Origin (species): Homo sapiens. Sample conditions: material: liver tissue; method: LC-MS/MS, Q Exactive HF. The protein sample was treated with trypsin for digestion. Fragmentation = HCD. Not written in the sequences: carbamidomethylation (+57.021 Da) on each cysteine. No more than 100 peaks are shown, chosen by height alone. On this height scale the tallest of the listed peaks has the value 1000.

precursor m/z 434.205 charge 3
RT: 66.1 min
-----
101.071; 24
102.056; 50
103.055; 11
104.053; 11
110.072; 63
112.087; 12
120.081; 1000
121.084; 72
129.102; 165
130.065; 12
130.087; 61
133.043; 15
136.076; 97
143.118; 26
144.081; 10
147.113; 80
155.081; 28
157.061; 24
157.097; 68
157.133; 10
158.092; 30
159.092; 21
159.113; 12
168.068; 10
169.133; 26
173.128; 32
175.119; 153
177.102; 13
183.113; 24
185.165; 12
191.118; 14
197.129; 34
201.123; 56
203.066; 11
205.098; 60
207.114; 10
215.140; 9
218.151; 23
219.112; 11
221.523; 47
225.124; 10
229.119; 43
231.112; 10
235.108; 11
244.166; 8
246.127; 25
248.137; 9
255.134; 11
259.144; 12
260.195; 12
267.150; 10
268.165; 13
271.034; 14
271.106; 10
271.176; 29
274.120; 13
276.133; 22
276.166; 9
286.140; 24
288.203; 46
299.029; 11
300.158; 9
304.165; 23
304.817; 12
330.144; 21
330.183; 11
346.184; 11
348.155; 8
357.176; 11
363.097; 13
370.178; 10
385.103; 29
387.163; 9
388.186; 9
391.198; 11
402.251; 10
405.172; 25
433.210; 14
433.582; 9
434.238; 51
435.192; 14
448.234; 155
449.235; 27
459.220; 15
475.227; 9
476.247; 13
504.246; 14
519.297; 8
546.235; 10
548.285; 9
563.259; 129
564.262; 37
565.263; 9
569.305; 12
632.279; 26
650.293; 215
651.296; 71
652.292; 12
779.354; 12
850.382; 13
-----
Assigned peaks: y_1 +R = 175.119 | y_2 +L = 288.203 | y_3 +C = 448.234 | y_4 +D = 563.259 | y_5 +S = 650.293 | b_2 +FG = 205.098 | b_3 +V = 304.165 | b_5 +EA = 504.246 | y_1-NH3 = 158.092 | y_2-NH3 = 271.176 | y_4-NH3 = 546.235 | y_5-H2O = 632.279 | y_6-H2O = 779.354 | y_7-H2O = 850.382 | a_2 = 177.102 | internal GV-CO = 129.102 | internal GV = 157.097 | internal AF-CO = 191.118 | internal VE-CO = 201.123 | internal SD = 203.066 | internal FS-CO = 207.114 | internal AF = 219.112 | internal VE = 229.119 | internal FS = 235.108 | internal CL-CO = 246.127 | internal CL = 274.120 | internal GVE = 286.140 | internal EAF-H2O = 330.144 | internal EAF = 348.155 | internal GVEA = 357.176 | internal SDC = 363.097 | immonium E = 102.056 | immonium R-NH3 = 112.087 | immonium F = 120.081 | immonium C(cam) = 133.043 | immonium F isotope = 121.084 | y_3 isotope = 449.235 | y_4 isotope = 564.262 | y_4 2nd isotope = 565.263 | y_5 isotope = 651.296
Candidate sequences:
- FGVEAFSDCLR: 99%
Chemical formula: C57H85N15O18S
Calculated monoisotopic mass: 1299.5918 Da
Matched intensity: 70%
Organism: Homo sapiens
Measured neutral mass: 1299.593 Da
Order not fixed by the main ion series: F1-G2, E4-A5